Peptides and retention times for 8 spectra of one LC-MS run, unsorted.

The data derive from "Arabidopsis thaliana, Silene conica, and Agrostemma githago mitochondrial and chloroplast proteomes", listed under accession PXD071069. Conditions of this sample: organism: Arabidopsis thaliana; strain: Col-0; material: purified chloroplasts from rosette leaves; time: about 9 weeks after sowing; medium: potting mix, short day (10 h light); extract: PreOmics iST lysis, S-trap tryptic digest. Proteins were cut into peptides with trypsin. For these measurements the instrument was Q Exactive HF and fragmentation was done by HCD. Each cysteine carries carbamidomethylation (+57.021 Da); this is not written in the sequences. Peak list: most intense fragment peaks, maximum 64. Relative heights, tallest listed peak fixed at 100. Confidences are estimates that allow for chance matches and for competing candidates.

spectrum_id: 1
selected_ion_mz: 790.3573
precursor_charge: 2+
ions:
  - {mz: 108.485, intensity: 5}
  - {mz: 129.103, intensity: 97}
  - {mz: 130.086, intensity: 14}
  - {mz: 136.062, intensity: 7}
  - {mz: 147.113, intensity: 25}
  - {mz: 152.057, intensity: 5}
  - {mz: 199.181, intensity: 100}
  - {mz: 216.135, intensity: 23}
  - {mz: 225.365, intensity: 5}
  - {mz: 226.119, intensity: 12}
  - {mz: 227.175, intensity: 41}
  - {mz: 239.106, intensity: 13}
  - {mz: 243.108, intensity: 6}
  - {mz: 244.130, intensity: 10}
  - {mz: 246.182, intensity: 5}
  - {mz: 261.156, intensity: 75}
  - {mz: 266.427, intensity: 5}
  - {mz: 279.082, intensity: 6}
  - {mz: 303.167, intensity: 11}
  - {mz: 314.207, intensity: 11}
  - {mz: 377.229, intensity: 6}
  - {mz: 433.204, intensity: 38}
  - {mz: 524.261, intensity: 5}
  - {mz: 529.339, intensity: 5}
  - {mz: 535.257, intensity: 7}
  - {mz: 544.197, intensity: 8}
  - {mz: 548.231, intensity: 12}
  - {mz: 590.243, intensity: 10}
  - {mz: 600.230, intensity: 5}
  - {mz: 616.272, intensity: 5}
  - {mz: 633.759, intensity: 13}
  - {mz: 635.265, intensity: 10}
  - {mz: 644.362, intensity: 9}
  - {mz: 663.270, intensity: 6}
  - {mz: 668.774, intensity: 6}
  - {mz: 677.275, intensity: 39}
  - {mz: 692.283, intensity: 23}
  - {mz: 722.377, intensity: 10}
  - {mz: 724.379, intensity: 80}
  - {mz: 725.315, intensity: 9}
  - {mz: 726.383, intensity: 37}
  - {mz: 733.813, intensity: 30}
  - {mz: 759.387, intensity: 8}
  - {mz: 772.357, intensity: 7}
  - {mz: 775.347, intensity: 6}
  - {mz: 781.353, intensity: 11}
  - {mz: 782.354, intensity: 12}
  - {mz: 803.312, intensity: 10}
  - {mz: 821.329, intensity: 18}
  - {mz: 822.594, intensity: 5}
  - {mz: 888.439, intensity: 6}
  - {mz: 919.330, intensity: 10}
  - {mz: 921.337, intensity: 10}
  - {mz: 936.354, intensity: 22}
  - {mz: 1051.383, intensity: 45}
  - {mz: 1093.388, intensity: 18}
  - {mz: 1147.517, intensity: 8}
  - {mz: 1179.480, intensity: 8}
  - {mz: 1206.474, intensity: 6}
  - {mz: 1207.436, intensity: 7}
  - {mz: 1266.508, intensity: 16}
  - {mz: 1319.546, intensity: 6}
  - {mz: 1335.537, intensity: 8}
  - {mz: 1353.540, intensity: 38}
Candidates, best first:
- ILSSKDDEGSDGDNK: 99%
Peak annotations:
- y1-H2O, 129.103
- y1-NH3, 130.086
- y1, 147.113
- a2, 199.181
- int. SK, 216.135
- b2, 227.175
- y2-NH3, 244.130
- y2, 261.156
- int. SSK, 303.167
- b3, 314.207
- y4, 433.204
- b5, 529.339
- y5, 548.231
- y11 2+, 590.243
- y12 2+, 633.759
- y6, 635.265
- b6, 644.362
- y13 2+, 677.275
- y7, 692.283
- y14 2+, 733.813
- b7, 759.387
- precursor-H2O 2+, 781.353
- y8-H2O, 803.312
- y8, 821.329
- b8, 888.439
- y9-NH3, 919.330
- y9, 936.354
- y10, 1051.383
- b11, 1147.517
- y11, 1179.480
- y12, 1266.508
- y13-H2O, 1335.537
- y13, 1353.540
Elution time: 8.8 minutes

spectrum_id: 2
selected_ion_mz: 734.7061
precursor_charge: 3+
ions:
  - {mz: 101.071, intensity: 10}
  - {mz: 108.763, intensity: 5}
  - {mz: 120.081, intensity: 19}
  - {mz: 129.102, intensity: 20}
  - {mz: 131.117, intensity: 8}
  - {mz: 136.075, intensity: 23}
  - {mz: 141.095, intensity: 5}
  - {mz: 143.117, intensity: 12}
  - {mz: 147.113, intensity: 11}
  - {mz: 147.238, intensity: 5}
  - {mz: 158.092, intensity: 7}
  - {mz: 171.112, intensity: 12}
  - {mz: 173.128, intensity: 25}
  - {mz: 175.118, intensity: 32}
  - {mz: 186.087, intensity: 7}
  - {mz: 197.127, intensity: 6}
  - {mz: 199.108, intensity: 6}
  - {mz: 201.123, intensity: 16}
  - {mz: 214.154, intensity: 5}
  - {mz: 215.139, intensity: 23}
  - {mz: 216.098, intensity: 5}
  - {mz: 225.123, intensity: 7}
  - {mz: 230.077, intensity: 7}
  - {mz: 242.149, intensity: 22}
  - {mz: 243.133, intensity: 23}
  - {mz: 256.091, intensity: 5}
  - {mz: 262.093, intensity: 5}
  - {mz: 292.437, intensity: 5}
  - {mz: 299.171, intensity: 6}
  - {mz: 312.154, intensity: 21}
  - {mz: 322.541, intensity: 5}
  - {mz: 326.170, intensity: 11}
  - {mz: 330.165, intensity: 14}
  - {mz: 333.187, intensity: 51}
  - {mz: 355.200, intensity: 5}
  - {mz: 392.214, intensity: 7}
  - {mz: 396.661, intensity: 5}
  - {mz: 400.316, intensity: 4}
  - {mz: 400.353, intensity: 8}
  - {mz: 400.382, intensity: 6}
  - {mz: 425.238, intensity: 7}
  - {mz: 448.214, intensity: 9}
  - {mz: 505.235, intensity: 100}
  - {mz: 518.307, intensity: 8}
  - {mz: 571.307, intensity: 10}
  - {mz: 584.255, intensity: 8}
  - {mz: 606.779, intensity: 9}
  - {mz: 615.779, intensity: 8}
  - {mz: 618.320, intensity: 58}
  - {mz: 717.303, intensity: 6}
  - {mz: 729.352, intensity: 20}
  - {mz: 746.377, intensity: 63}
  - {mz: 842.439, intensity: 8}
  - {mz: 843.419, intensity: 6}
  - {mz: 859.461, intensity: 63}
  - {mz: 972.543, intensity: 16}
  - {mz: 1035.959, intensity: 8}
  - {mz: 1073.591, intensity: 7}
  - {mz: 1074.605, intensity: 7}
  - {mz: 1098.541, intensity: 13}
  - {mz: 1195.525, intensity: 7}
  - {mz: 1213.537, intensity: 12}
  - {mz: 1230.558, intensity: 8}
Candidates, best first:
- LESIQSNANGDTLLQLGDGTR: 99%
Peak annotations:
- imm. Q, 101.071
- int. LG-CO, 143.117
- y1-NH3, 158.092
- int. LG, 171.112
- int. SI-CO, 173.128
- y1, 175.118
- int. NA, 186.087
- int. SI, 201.123
- int. IQ-CO, 214.154
- a2, 215.139
- y4-NH3 2+, 216.098
- b2-H2O, 225.123
- int. GDG, 230.077
- int. IQ, 242.149
- b2, 243.133
- int. QLG, 299.171
- b3-H2O, 312.154
- b3, 330.165
- y3, 333.187
- b4-H2O, 425.238
- y4, 448.214
- y5, 505.235
- b5, 571.307
- y6, 618.320
- y7-NH3, 729.352
- y7, 746.377
- y8-NH3, 842.439
- b8, 843.419
- y8, 859.461
- y9, 972.543
- y10, 1073.591
- b12-NH3, 1213.537
- b12, 1230.558
Elution time: 101.0 minutes

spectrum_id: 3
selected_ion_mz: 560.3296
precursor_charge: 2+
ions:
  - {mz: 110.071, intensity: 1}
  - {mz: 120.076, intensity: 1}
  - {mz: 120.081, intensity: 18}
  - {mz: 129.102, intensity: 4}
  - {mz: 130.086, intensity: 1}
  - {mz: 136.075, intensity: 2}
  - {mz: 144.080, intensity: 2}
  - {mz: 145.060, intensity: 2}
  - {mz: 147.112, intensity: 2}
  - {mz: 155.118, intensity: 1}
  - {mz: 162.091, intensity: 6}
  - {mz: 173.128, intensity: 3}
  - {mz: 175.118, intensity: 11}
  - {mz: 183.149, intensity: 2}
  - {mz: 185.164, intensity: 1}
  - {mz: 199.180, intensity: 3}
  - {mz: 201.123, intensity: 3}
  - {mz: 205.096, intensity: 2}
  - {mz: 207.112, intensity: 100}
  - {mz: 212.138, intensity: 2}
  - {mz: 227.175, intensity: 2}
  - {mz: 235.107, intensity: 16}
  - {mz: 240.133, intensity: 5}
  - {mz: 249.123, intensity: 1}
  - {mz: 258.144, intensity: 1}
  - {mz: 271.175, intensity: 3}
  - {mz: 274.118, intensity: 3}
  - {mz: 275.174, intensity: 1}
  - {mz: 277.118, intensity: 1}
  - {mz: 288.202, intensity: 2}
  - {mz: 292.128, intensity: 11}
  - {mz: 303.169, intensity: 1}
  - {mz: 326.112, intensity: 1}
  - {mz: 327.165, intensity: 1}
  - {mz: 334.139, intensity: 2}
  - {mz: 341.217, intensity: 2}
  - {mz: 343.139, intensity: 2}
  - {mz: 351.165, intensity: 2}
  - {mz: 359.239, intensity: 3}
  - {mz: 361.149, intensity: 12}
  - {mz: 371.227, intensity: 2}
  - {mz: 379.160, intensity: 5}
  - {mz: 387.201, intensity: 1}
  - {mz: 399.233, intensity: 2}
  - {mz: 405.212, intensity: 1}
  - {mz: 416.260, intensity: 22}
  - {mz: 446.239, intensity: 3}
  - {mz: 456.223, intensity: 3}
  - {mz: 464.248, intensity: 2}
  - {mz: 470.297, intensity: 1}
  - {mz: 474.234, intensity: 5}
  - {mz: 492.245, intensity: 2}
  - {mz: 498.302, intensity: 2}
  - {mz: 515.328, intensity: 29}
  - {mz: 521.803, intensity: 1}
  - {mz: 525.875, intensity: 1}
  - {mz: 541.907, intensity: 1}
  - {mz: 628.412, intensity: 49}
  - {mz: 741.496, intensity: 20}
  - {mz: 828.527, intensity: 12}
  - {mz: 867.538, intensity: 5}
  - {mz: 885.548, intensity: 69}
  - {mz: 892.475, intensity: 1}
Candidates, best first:
- SFGSIIVGAIR: 99%
Peak annotations:
- imm. F, 120.081
- int. GS, 145.060
- int. SI-CO, 173.128
- y1, 175.118
- int. II-CO, 199.180
- int. SI, 201.123
- int. FG, 205.096
- a2, 207.112
- int. II, 227.175
- b2, 235.107
- int. GSI-H2O, 240.133
- int. GSI, 258.144
- y2-NH3, 271.175
- b3-H2O, 274.118
- y2, 288.202
- b3, 292.128
- int. IVGA, 341.217
- a4, 351.165
- y3, 359.239
- b4-H2O, 361.149
- int. GSII, 371.227
- b4, 379.160
- y4-NH3, 399.233
- int. FGSI, 405.212
- y4, 416.260
- a5, 464.248
- b5-H2O, 474.234
- b5, 492.245
- y5-NH3, 498.302
- y5, 515.328
- y6, 628.412
- y7, 741.496
- y8, 828.527
- y9-H2O, 867.538
- y9, 885.548
Elution time: 113.7 minutes

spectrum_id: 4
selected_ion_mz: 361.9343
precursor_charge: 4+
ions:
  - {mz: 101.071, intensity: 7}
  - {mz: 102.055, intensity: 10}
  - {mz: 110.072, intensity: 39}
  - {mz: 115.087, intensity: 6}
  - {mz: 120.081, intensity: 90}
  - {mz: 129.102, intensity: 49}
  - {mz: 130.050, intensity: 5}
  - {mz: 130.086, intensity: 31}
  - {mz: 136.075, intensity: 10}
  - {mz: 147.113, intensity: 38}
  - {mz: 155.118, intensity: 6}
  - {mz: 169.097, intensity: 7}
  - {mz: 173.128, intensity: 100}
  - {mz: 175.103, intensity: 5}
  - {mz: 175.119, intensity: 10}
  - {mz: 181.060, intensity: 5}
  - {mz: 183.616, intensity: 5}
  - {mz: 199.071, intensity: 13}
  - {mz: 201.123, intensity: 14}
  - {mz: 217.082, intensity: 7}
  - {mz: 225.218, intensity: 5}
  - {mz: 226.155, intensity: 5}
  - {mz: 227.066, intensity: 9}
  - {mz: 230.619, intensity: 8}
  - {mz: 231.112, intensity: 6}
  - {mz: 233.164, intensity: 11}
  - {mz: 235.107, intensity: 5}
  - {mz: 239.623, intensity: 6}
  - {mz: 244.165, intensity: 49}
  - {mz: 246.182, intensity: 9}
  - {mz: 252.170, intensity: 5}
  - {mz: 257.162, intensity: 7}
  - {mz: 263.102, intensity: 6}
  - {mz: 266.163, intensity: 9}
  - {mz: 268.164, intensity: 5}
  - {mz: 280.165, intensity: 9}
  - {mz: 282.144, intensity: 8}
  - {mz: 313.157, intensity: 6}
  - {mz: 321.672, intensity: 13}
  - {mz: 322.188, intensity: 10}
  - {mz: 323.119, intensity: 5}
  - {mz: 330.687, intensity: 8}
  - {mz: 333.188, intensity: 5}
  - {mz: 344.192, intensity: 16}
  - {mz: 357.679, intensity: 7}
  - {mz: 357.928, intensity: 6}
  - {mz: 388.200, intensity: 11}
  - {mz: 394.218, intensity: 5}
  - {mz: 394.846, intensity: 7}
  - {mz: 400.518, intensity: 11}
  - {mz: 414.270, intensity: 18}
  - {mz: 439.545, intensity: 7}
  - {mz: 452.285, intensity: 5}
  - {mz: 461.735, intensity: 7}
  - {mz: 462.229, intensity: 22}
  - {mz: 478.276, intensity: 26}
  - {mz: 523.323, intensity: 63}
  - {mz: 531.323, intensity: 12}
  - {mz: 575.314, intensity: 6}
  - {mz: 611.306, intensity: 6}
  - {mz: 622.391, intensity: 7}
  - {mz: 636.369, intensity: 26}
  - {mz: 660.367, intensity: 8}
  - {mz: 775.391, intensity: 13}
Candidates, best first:
- HKQEFDEERVK: 99%
Peak annotations:
- imm. Q, 101.071
- imm. E, 102.055
- imm. H, 110.072
- imm. F, 120.081
- y1-H2O, 129.102
- y1-NH3, 130.086
- y1, 147.113
- y2, 246.182
- y4-H2O 2+, 257.162
- b2, 266.163
- y5 2+, 330.687
- precursor-NH3 4+, 357.679
- precursor-NH3 4+ isotope, 357.928
- y6 2+, 388.200
- b3, 394.218
- b9 3+, 400.518
- y7 2+, 461.735
- y4, 531.323
- y5, 660.367
- y6, 775.391
Elution time: 18.6 minutes

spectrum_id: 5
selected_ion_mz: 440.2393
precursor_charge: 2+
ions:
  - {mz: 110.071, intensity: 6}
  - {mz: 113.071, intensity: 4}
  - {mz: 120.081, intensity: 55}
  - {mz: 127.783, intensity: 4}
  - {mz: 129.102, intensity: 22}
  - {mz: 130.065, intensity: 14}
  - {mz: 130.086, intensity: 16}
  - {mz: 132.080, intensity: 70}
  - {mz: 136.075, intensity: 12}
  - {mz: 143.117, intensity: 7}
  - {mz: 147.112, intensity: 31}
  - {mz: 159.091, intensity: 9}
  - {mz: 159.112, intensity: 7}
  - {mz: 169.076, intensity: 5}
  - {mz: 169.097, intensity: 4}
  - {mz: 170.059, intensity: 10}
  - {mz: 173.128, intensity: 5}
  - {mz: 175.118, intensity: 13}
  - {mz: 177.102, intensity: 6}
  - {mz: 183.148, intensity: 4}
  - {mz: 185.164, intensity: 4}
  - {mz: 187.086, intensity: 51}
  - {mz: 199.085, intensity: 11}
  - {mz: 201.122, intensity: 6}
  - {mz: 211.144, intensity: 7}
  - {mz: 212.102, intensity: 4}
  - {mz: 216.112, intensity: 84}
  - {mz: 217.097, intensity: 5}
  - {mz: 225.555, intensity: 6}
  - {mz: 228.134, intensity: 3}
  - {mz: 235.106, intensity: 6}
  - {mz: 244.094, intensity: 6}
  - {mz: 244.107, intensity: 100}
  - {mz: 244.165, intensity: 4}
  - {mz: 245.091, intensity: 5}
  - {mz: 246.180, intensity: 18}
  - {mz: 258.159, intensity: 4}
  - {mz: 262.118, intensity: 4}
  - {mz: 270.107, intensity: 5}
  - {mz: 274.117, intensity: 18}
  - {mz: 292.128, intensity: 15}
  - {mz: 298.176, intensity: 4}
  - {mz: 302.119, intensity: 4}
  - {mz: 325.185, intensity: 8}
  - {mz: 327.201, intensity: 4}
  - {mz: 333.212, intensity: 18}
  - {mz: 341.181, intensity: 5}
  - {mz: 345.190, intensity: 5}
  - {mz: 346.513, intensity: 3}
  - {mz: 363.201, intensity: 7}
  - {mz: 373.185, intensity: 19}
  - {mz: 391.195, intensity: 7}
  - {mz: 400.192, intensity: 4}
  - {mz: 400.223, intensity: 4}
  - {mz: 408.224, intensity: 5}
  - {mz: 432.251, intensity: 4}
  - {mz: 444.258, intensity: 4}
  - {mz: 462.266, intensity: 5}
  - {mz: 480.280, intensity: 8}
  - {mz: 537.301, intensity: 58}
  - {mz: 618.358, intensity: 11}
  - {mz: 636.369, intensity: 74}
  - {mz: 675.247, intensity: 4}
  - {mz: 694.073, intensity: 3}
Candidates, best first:
- GWVGFSVK: 99%
Peak annotations:
- imm. F, 120.081
- y1-H2O, 129.102
- y1-NH3, 130.086
- y1, 147.112
- imm. W, 159.091
- a2, 216.112
- int. FS-H2O, 217.097
- int. FS, 235.106
- b2, 244.107
- y2, 246.180
- int. GFS-H2O, 274.117
- int. GFS, 292.128
- y3, 333.212
- int. VGFS, 391.195
- b4, 400.192
- y4-H2O, 462.266
- y4, 480.280
- y5, 537.301
- y6-H2O, 618.358
- y6, 636.369
Elution time: 83.8 minutes

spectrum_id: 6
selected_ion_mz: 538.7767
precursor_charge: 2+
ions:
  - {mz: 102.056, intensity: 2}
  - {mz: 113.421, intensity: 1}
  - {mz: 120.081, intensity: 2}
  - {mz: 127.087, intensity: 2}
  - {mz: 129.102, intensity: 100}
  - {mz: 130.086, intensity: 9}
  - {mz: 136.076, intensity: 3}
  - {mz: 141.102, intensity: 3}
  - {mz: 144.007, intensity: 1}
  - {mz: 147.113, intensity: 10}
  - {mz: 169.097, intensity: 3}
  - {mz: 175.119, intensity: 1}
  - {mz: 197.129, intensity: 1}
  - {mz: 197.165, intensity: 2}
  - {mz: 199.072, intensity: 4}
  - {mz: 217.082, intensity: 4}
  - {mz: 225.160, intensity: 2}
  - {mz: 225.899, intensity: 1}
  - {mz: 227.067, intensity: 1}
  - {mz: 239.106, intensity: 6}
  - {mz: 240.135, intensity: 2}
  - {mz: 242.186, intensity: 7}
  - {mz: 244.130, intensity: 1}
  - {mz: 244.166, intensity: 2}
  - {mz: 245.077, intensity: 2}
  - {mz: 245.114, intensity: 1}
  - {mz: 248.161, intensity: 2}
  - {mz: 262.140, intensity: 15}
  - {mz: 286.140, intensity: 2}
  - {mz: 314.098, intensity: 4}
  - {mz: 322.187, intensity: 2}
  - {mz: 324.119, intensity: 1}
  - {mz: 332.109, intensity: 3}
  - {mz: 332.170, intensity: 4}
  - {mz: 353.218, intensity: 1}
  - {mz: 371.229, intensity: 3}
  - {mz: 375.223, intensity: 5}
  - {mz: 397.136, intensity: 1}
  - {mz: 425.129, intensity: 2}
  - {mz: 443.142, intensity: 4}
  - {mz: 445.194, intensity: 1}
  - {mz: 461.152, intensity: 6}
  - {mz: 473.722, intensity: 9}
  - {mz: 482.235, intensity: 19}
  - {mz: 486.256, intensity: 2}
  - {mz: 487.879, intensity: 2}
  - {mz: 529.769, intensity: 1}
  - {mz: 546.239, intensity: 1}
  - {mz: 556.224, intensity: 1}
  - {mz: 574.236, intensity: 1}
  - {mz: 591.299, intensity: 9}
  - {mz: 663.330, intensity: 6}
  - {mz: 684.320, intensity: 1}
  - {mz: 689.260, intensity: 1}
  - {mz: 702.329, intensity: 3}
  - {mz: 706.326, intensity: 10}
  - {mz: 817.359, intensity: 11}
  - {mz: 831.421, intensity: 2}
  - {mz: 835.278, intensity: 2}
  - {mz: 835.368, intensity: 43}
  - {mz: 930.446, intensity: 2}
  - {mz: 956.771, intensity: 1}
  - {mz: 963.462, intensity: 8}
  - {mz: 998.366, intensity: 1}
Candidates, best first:
- LKEDSEIDK: 99%
Peak annotations:
- imm. E, 102.056
- y1-H2O, 129.102
- y1-NH3, 130.086
- y1, 147.113
- int. SE-H2O, 199.072
- int. SE, 217.082
- b2-NH3, 225.160
- int. ED-H2O, 227.067
- b2, 242.186
- y2-H2O, 244.130
- int. ED, 245.077
- y2-NH3, 245.114
- y2, 262.140
- int. EDS-H2O, 314.098
- int. EDS, 332.109
- b3-H2O, 353.218
- b3, 371.229
- y3, 375.223
- int. DSEI, 445.194
- int. EDSE, 461.152
- y8-NH3 2+, 473.722
- y8 2+, 482.235
- b4, 486.256
- precursor-H2O 2+, 529.769
- y5, 591.299
- b6-H2O, 684.320
- b6, 702.329
- y6, 706.326
- y7-H2O, 817.359
- y7, 835.368
- b8, 930.446
- y8, 963.462
Elution time: 11.3 minutes

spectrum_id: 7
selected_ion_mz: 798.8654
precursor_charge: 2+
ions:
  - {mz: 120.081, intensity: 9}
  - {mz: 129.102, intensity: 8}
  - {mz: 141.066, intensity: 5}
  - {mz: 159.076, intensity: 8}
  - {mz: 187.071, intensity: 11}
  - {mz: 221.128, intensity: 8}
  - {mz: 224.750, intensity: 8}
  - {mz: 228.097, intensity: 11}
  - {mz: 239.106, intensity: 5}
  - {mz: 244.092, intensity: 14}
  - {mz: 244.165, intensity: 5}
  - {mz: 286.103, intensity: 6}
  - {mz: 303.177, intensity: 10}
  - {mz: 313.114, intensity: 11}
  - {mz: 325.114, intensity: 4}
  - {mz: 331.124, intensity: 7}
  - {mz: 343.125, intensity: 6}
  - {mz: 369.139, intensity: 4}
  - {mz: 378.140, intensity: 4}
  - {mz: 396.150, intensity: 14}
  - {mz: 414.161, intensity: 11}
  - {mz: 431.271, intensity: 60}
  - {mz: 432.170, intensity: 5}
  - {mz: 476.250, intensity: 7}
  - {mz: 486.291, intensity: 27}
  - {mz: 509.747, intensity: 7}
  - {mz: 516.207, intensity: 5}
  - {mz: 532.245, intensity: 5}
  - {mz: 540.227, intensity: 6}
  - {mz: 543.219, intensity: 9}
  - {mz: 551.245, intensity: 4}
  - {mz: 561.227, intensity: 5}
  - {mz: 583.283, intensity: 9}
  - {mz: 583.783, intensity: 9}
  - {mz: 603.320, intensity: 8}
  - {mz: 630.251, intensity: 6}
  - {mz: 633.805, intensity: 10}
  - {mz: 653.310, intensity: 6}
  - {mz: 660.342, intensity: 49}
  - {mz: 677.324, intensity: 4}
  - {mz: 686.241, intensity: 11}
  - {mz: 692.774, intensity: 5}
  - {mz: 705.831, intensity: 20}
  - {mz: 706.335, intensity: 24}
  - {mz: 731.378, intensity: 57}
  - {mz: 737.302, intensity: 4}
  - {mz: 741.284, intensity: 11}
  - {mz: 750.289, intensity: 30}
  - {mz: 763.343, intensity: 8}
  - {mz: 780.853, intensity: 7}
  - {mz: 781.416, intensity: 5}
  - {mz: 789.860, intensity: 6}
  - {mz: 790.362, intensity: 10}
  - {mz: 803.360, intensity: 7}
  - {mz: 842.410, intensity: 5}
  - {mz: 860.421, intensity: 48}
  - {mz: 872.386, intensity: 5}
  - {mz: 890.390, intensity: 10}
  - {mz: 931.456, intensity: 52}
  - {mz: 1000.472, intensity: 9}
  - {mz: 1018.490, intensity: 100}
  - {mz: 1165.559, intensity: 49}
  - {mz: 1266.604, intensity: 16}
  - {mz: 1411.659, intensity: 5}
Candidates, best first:
- ADGSTFSAEAGGDQRK: 99%
Peak annotations:
- imm. F, 120.081
- y1-H2O, 129.102
- a2, 159.076
- b2, 187.071
- b3, 244.092
- b4-H2O, 313.114
- b4, 331.124
- b5-H2O, 414.161
- y3, 431.271
- b5, 432.170
- y10 2+, 509.747
- b6-H2O, 561.227
- y11 2+, 583.283
- y11 2+ isotope, 583.783
- y5, 603.320
- y12 2+, 633.805
- y6, 660.342
- y13 2+, 677.324
- y14 2+, 705.831
- y14 2+ isotope, 706.335
- y7, 731.378
- b8, 737.302
- y15 2+, 763.343
- precursor-H2O 2+, 789.860
- precursor-H2O 2+ isotope, 790.362
- y8-H2O, 842.410
- y8, 860.421
- y9, 931.456
- y10-H2O, 1000.472
- y10, 1018.490
- y11, 1165.559
- y12, 1266.604
Elution time: 16.1 minutes

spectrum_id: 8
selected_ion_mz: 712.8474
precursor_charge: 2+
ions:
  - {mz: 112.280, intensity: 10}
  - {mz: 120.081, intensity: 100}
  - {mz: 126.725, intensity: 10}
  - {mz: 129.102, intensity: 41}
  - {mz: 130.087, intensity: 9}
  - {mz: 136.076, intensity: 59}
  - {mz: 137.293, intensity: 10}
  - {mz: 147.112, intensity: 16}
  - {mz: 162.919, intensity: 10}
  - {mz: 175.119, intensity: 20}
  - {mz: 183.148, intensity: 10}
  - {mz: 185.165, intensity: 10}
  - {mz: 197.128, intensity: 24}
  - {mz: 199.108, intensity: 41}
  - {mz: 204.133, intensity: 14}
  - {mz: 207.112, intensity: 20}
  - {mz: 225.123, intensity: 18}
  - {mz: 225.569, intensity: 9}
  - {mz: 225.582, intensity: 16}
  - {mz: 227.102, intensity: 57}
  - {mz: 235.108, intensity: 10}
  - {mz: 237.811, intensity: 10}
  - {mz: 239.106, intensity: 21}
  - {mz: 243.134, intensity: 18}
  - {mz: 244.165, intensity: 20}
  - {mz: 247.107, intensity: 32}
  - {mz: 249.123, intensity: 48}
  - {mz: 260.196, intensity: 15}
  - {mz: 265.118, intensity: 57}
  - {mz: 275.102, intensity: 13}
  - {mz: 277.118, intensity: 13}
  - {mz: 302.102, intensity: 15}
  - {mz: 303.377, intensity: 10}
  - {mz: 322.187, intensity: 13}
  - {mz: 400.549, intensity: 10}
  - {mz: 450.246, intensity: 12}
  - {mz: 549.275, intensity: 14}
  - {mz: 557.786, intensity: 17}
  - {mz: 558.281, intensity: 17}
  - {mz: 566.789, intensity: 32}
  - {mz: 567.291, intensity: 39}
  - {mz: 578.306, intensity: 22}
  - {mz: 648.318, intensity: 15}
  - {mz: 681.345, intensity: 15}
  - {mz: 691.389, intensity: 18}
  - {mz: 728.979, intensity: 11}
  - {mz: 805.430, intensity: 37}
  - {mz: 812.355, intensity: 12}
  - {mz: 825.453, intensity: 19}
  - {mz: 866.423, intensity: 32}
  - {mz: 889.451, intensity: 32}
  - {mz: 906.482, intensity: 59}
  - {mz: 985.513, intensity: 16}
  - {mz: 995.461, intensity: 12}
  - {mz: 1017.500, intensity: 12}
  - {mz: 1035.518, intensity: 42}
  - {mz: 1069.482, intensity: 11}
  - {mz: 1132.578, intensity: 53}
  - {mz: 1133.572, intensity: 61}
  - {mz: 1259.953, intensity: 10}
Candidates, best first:
- EYPETNLQQFR: 99%
Peak annotations:
- imm. F, 120.081
- imm. Y, 136.076
- y1, 175.119
- int. PE-CO, 199.108
- int. PE, 227.102
- a2, 265.118
- b2-H2O, 275.102
- y2, 322.187
- y3, 450.246
- y9-H2O 2+, 557.786
- y9-NH3 2+, 558.281
- y9 2+, 566.789
- y9 2+ isotope, 567.291
- y4, 578.306
- y10 2+, 648.318
- y5, 691.389
- y6, 805.430
- y7-NH3, 889.451
- y7, 906.482
- y8-H2O, 1017.500
- y8, 1035.518
- y9, 1132.578
- y9 isotope, 1133.572
Elution time: 65.8 minutes